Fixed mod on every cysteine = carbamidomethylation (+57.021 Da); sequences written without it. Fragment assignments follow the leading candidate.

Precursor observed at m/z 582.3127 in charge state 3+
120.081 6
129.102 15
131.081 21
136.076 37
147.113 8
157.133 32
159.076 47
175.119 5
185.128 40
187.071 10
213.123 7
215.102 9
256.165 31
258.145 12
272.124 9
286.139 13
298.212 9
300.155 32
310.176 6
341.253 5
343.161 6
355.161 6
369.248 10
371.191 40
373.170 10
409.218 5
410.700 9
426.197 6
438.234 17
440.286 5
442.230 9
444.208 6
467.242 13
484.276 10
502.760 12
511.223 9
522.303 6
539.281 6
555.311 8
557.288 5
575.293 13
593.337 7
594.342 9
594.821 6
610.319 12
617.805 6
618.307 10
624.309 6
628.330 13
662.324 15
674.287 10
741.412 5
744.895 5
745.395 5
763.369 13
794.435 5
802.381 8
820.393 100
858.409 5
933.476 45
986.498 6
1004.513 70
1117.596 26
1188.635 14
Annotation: 147.11 is y1 +K | 310.18 is y2 +Y | 438.23 is y4 +GA | 575.29 is y5 +H | 662.32 is y6 +S | 763.37 is y7 +T | 820.39 is y8 +G | 410.70 is y8^2+ | 933.48 is y9 +I | 467.24 is y9^2+ | 1004.51 is y10 +A | 502.76 is y10^2+ | 1117.60 is y11 +I | 1188.64 is y12 +A | 594.82 is y12^2+ | 159.08 is b2 +TG | 258.15 is b3 +V | 373.17 is b4 +D | 444.21 is b5 +A | 557.29 is b6 +L | 628.33 is b7 +A | 741.41 is b8 +I | 129.10 is y1-H2O | 802.38 is y8-H2O | 986.50 is y10-H2O | 355.16 is b4-H2O | 426.20 is b5-H2O | 539.28 is b6-H2O | 610.32 is b7-H2O | 794.44 is b9-H2O | 131.08 is a2 | 157.13 is int(AL-CO) | 185.13 is int(AL) | 187.07 is int(DA) | 215.10 is int(VD) | 256.17 is int(ALA) | 272.12 is int(GVD) | 286.14 is int(VDA) | 298.21 is int(LAI) | 300.16 is int(DAL) | 343.16 is int(GVDA) | 369.25 is int(ALAI) | 371.19 is int(DALA) | 136.08 is imm(Y)
Peptide call: TGVDALAIAIGTSHGAYK (prob. 99%)
Elemental formula: C77H125N21O25
Calculated mass: 1743.9155 Da
Error: +0.4 ppm

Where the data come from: Sample details: organism: microbial mat metagenome (Epsilon- and Gammaproteobacteria); material: filamentous microbial biofilm; setting: shallow-water marine gas vent, about 3 m depth; extract: total protein, Laemmli buffer and urea, in-gel trypsin digest; method: label-free nanoLC-MS/MS, C18, Q Exactive HF, data-dependent acquisition. Proteolysis: trypsin.